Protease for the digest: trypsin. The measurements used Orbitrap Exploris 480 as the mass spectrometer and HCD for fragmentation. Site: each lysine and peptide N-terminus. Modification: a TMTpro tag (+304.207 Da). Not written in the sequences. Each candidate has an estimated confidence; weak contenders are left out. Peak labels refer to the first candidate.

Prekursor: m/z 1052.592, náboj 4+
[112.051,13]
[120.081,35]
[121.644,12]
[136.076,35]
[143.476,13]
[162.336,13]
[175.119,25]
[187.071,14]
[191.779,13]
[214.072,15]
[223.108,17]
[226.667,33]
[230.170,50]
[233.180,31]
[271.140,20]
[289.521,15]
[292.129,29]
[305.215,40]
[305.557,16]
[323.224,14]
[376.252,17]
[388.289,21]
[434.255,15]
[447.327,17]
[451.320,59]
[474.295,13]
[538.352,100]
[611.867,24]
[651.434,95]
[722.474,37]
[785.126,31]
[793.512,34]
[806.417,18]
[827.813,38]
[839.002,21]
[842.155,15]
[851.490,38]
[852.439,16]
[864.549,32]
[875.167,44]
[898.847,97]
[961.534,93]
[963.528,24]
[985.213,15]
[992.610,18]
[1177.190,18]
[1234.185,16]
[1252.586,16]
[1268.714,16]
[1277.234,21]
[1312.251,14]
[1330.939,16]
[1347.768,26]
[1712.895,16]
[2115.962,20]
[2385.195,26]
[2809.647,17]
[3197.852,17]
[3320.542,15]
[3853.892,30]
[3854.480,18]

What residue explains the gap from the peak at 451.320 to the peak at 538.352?
Delta = 87.032; match: serine (S) (residue mass 87.032).

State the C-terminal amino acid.
Lysine, K.

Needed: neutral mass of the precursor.
M = (m/z − 1.00728) × 4 = 4206.339 Da.

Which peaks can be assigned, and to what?
y1+ = 451.320, y2+ = 538.352, y3+ = 651.434, y4+ = 722.474, y5+ = 793.512, y6+ = 864.549, y7+ = 992.610, b1+ = 376.252, b6++ = 611.867, b15+++ = 827.813, b16+++ = 851.490, b17++ = 1312.251, b17+++ = 875.167, b18++ = 1347.768, b18+++ = 898.847, b20+++ = 961.534, b21+++ = 985.213, a2+ = 447.327, internal AD = 187.071, internal QAA = 271.140, internal YQ = 292.129, Imm-Y = 136.076, tag ion = 305.215

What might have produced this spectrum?
#1 AVGKEELGKNINADEAAAMGAVYQAAALSK: 0.99

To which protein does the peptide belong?
Hypoxia up-regulated protein 1 (HYOU1, Q9Y4L1), residues 399 to 428.

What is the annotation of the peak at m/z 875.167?
The signal at m/z 875.167 is annotated b17+++: the first 17 residues (AVGKEELGKNINADEAA), charge 3+.